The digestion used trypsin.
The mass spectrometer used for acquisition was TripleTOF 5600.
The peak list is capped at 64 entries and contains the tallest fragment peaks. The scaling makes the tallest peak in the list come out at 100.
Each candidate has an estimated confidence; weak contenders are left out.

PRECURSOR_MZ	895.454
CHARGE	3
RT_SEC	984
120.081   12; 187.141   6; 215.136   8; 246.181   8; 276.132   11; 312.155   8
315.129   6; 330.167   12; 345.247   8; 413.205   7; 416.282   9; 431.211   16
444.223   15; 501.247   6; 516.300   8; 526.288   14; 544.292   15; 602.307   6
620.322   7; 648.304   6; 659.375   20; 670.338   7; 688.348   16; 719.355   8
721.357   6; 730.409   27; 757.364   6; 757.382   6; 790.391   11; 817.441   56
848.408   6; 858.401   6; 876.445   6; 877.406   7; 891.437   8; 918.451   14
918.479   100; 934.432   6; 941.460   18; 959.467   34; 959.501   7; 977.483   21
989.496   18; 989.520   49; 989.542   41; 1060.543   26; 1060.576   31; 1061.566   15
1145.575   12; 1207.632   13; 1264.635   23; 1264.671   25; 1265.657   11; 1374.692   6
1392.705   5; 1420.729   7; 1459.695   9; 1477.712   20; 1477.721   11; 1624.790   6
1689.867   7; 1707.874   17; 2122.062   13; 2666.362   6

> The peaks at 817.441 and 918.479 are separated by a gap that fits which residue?
Taking the difference yields 101.038, in agreement with threonine (T), residue mass 101.048.

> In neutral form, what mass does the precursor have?
2683.340 Da [(m/z − 1.00728) × 3].

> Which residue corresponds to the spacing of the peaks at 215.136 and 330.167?
That is a gap of 115.031, so it matches aspartate (D) (residue mass 115.027).

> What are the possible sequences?
TLDTLGSSTTPAFQGFAATSANEAVVK
Match confidence: 99%

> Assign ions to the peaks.
120.08 imm. F | 187.14 a2 | 215.14 b2 | 246.18 y2 | 276.13 int FQ | 312.16 b3-H2O | 315.13 int ANE | 330.17 b3 | 345.25 y3 | 413.21 b4-H2O | 416.28 y4 | 431.21 b4 | 444.22 int PAFQ | 501.25 int PAFQG | 516.30 a5 | 526.29 b5-H2O | 544.29 b5 | 659.38 y6 | 670.34 b7-H2O | 688.35 b7 | 730.41 y7 | 757.36 b8-H2O | 817.44 y8 | 876.45 b9 | 918.48 y9 | 959.47 b10-H2O | 977.48 b10 | 989.52 y10 | 1060.58 y11 | 1145.58 b12 | 1207.63 y12 | 1264.67 y13 | 1374.69 y14-H2O | 1392.71 y14 | 1459.70 b15-H2O | 1477.72 b15 | 1624.79 b16 | 1689.87 y17-H2O | 1707.87 y17

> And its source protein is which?
Flagellar hook-associated protein 2 (CFBP3840_01805, A0A2K4WSI1), residues 63 to 89; the same sequence is also encoded elsewhere (other genes: 1).

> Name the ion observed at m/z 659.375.
The peak at m/z 659.375 belongs to y6, i.e. the last 6 residues (NEAVVK), charge 1+.

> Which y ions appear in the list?
y2, y3, y4, y6, y7, y8, y9, y10, y11, y12, y13, y14 and y17.